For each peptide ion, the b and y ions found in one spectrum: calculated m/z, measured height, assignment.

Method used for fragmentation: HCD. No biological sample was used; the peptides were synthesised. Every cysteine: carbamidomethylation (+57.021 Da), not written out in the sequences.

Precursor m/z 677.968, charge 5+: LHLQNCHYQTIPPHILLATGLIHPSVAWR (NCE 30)
- pic 175.119 / 9 (y1)
- pic 251.150 / 43 (b2)
- pic 358.198 / 19 (y6²⁺)
- pic 364.234 / 10 (b3)
- pic 426.727 / 14 (y7²⁺)
- pic 432.235 / 2 (y3)
- pic 452.216 / 7 (b7²⁺)
- pic 531.304 / 4 (y4)
- pic 533.748 / 2 (b8²⁺)
- pic 568.322 / 9 (y10²⁺)
- pic 580.619 / 26 (b14³⁺)
- pic 595.349 / 2 (y16³⁺)
- pic 618.314 / 17 (b15³⁺)
- pic 618.846 / 5 (y11²⁺)
- pic 648.301 / 28 (b10²⁺)
- pic 654.365 / 20 (y12²⁺)
- pic 656.009 / 7 (b16³⁺)
- pic 660.051 / 22 (y18³⁺)
- pic 704.843 / 27 (b11²⁺)
- pic 710.907 / 21 (y13²⁺)
- pic 715.389 / 100 (y6)
- pic 717.382 / 4 (b18³⁺)
- pic 753.370 / 10 (b12²⁺)
- pic 767.449 / 35 (y14²⁺)
- pic 801.896 / 5 (b13²⁺)
- pic 823.991 / 9 (y15²⁺)
- pic 852.448 / 31 (y7)
- pic 870.425 / 4 (b14²⁺)
- pic 965.532 / 14 (y8)
- pic 989.573 / 11 (y18²⁺)
- pic 1135.637 / 4 (y10)
- pic 1236.685 / 4 (y11)
- pic 1307.722 / 4 (y12)
- pic 1408.679 / 4 (b11)

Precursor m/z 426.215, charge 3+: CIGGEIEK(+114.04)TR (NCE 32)
- pic 175.119 / 16 (y1)
- pic 259.656 / 1 (y3²⁺)
- pic 274.122 / 26 (b2)
- pic 276.167 / 40 (y2)
- pic 331.143 / 10 (b3)
- pic 380.719 / 6 (y5²⁺)
- pic 388.165 / 12 (b4)
- pic 445.241 / 15 (y6²⁺)
- pic 473.751 / 4 (y7²⁺)
- pic 517.208 / 29 (b5)
- pic 518.305 / 78 (y3)
- pic 647.347 / 100 (y4)
- pic 760.431 / 20 (y5)
- pic 889.474 / 12 (y6)
- pic 946.495 / 4 (y7)
- pic 1003.517 / 3 (y8)

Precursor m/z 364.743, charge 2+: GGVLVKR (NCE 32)
- pic 115.050 / 5 (b2)
- pic 175.119 / 91 (y1)
- pic 214.119 / 22 (b3)
- pic 258.187 / 14 (y4²⁺)
- pic 303.214 / 25 (y2)
- pic 307.721 / 4 (y5²⁺)
- pic 327.203 / 3 (b4)
- pic 336.232 / 5 (y6²⁺)
- pic 402.282 / 70 (y3)
- pic 515.366 / 100 (y4)
- pic 614.435 / 9 (y5)

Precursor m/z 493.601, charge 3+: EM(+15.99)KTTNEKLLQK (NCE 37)
- pic 147.113 / 97 (y1)
- pic 275.171 / 53 (y2)
- pic 277.085 / 11 (b2)
- pic 315.221 / 7 (y5²⁺)
- pic 388.255 / 62 (y3)
- pic 487.287 / 17 (y8²⁺)
- pic 501.340 / 100 (y4)
- pic 537.811 / 10 (y9²⁺)
- pic 601.859 / 15 (y10²⁺)
- pic 629.434 / 47 (y5)
- pic 758.477 / 20 (y6)
- pic 850.361 / 9 (b7)
- pic 872.520 / 28 (y7)
- pic 973.568 / 12 (y8)
- pic 1074.615 / 18 (y9)

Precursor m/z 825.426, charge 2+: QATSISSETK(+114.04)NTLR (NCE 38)
- pic 175.119 / 22 (y1)
- pic 200.103 / 17 (b2)
- pic 288.203 / 4 (y2)
- pic 301.151 / 9 (b3)
- pic 388.183 / 3 (b4)
- pic 389.251 / 6 (y3)
- pic 503.294 / 8 (y4)
- pic 745.432 / 8 (y5)
- pic 846.479 / 26 (y6)
- pic 975.522 / 18 (y7)
- pic 1062.554 / 39 (y8)
- pic 1149.586 / 100 (y9)
- pic 1262.670 / 21 (y10)
- pic 1349.702 / 23 (y11)
- pic 1450.750 / 21 (y12)

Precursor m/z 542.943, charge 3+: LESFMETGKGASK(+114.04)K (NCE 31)
- pic 147.113 / 10 (y1)
- pic 243.134 / 27 (b2)
- pic 330.166 / 2 (b3)
- pic 389.251 / 3 (y2)
- pic 445.756 / 5 (y8²⁺)
- pic 510.278 / 5 (y9²⁺)
- pic 575.798 / 24 (y10²⁺)
- pic 649.332 / 16 (y11²⁺)
- pic 692.848 / 100 (y12²⁺)
- pic 732.436 / 2 (y6)
- pic 757.369 / 37 (y13²⁺)
- pic 789.458 / 11 (y7)
- pic 890.505 / 17 (y8)
- pic 1019.548 / 10 (y9)
- pic 1150.589 / 9 (y10)
- pic 1238.572 / 2 (b12)

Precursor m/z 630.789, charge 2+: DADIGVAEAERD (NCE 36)
- pic 187.071 / 44 (b2)
- pic 290.146 / 11 (y2)
- pic 302.098 / 78 (b3)
- pic 415.182 / 2 (b4)
- pic 419.188 / 4 (y3)
- pic 472.204 / 9 (b5)
- pic 490.226 / 23 (y4)
- pic 571.272 / 2 (b6)
- pic 619.268 / 16 (y5)
- pic 690.305 / 57 (y6)
- pic 789.374 / 17 (y7)
- pic 846.395 / 100 (y8)
- pic 959.479 / 13 (y9)
- pic 1074.506 / 6 (y10)

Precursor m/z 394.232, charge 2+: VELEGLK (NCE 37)
- pic 147.113 / 100 (y1)
- pic 229.118 / 80 (b2)
- pic 260.197 / 21 (y2)
- pic 317.218 / 90 (y3)
- pic 342.202 / 35 (b3)
- pic 446.261 / 28 (y4)
- pic 559.345 / 30 (y5)
- pic 688.388 / 16 (y6)

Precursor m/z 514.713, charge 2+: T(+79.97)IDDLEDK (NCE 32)
- pic 147.113 / 11 (y1)
- pic 262.140 / 17 (y2)
- pic 391.182 / 7 (y3)
- pic 424.206 / 11 (y7²⁺)
- pic 504.266 / 15 (y4)
- pic 619.293 / 22 (y5)
- pic 734.320 / 100 (y6)
- pic 847.404 / 38 (y7)

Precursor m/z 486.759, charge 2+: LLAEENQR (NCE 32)
- pic 175.119 / 3 (y1)
- pic 227.175 / 16 (b2)
- pic 298.213 / 2 (b3)
- pic 303.178 / 2 (y2)
- pic 417.220 / 5 (y3)
- pic 430.217 / 1 (y7²⁺)
- pic 546.263 / 14 (y4)
- pic 675.306 / 21 (y5)
- pic 746.343 / 100 (y6)
- pic 859.427 / 16 (y7)

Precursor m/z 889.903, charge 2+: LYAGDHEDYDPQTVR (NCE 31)
- pic 175.119 / 6 (y1)
- pic 277.155 / 7 (b2)
- pic 600.346 / 100 (y5)
- pic 630.286 / 12 (y10²⁺)
- pic 657.299 / 6 (b6)
- pic 687.800 / 4 (y11²⁺)
- pic 715.373 / 3 (y6)
- pic 716.310 / 4 (y12²⁺)
- pic 751.829 / 23 (y13²⁺)
- pic 786.342 / 3 (b7)
- pic 833.361 / 9 (y14²⁺)
- pic 878.437 / 9 (y7)
- pic 901.369 / 4 (b8)
- pic 993.464 / 15 (y8)
- pic 1122.506 / 15 (y9)
- pic 1179.459 / 30 (b10)
- pic 1259.565 / 8 (y10)
- pic 1431.614 / 3 (y12)
- pic 1502.651 / 3 (y13)

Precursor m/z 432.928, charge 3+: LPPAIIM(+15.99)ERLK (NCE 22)
- pic 211.144 / 11 (b2)
- pic 459.776 / 1 (y7²⁺)
- pic 495.294 / 2 (y8²⁺)
- pic 543.821 / 100 (y9²⁺)
- pic 592.347 / 23 (y10²⁺)
- pic 692.376 / 1 (y5)
- pic 805.460 / 1 (y6)

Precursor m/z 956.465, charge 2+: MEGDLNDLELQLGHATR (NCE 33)
- pic 175.119 / 20 (y1)
- pic 261.090 / 47 (b2)
- pic 276.167 / 22 (y2)
- pic 318.112 / 15 (b3)
- pic 347.204 / 40 (y3)
- pic 433.139 / 57 (b4)
- pic 484.263 / 33 (y4)
- pic 541.284 / 100 (y5)
- pic 546.223 / 9 (b5)
- pic 569.322 / 2 (y10²⁺)
- pic 654.368 / 70 (y6)
- pic 660.266 / 6 (b6)
- pic 683.857 / 6 (y12²⁺)
- pic 740.399 / 4 (y13²⁺)
- pic 775.293 / 14 (b7)
- pic 782.427 / 77 (y7)
- pic 797.913 / 4 (y14²⁺)
- pic 826.424 / 12 (y15²⁺)
- pic 888.377 / 4 (b8)
- pic 890.945 / 5 (y16²⁺)
- pic 895.511 / 100 (y8)
- pic 1017.419 / 4 (b9)
- pic 1024.553 / 99 (y9)
- pic 1130.503 / 2 (b10)
- pic 1137.637 / 58 (y10)
- pic 1252.664 / 50 (y11)
- pic 1366.707 / 56 (y12)
- pic 1479.791 / 11 (y13)
- pic 1651.840 / 6 (y15)